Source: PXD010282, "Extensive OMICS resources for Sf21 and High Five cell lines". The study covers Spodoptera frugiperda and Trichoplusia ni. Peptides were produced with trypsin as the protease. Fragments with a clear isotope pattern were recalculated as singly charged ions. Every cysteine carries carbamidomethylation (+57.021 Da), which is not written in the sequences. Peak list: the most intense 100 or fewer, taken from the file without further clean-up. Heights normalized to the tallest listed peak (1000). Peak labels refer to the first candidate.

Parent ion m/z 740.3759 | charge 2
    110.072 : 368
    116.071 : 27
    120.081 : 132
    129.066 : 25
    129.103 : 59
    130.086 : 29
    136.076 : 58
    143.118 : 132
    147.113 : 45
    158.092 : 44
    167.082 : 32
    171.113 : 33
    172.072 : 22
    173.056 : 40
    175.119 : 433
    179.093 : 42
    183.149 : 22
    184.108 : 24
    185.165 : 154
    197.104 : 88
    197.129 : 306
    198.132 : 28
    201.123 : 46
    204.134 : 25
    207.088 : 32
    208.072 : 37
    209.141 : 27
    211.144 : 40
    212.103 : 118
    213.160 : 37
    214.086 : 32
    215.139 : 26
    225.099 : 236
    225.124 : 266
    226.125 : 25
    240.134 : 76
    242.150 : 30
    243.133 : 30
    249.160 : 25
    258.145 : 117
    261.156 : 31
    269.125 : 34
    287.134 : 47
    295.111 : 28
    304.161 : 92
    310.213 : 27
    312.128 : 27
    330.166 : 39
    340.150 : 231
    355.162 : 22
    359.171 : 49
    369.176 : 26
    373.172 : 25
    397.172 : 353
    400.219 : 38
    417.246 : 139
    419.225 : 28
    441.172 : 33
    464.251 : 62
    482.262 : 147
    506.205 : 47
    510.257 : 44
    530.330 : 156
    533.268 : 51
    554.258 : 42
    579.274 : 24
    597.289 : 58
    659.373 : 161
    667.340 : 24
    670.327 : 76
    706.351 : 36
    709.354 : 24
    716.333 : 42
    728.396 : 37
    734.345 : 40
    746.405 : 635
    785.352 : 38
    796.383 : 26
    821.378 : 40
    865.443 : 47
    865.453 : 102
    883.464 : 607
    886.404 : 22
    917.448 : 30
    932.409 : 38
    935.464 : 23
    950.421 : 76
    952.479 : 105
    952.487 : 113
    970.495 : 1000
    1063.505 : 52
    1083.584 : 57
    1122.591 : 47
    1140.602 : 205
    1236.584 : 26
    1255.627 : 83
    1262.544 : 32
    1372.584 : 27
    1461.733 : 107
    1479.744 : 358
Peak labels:
175.119: y1+ +R
304.161: y2+ +E
417.246: y3+ +L
530.330: y4+ +I
659.373: y5+ +E
746.405: y6+ +S
883.464: y7+ +H
970.495: y8+ +S
1083.584: y9+ +I
1140.602: y10+ +G
1255.627: y11+ +D
225.124: b2+ +(-17.03)-QI
340.150: b3+ +D
397.172: b4+ +G
510.257: b5+ +I
597.289: b6+ +S
734.345: b7+ +H
821.378: b8+ +S
950.421: b9+ +E
1063.505: b10+ +I
158.092: y1-NH3+
287.134: y2-NH3+
400.219: y3-NH3+
728.396: y6-H2O+
865.453: y7-H2O+
952.487: y8-H2O+
1122.591: y10-H2O+
579.274: b6-H2O+
716.333: b7-H2O+
932.409: b9-H2O+
197.129: a2+
369.176: a4+
482.262: a5+
706.351: a7+
1479.744: prec+
143.118: internal GI-CO
171.113: internal GI
173.056: internal DG
197.104: internal SH-CO
201.123: internal IS
207.088: internal SH-H2O
215.139: internal EI-CO
225.099: internal SH
240.134: internal GIS-H2O
243.133: internal EI
258.145: internal GIS
312.128: internal SHS
330.166: internal SEI
373.172: internal DGIS
441.172: internal SHSE
110.072: imm. H
198.132: a2+ isotope
226.125: b2+ isotope
Ranking:
- (-17.03)-QIDGISHSEILER 0.99
Modifications: cyclisation to pyroglutamate on the N-terminus; Mass error: +0.5 ppm; Matched intensity: 78%; Cleavages seen: 11 of 12; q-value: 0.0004; Precursor neutral mass: 1478.737 Da; Residues whose order the peaks leave open: Q1-I2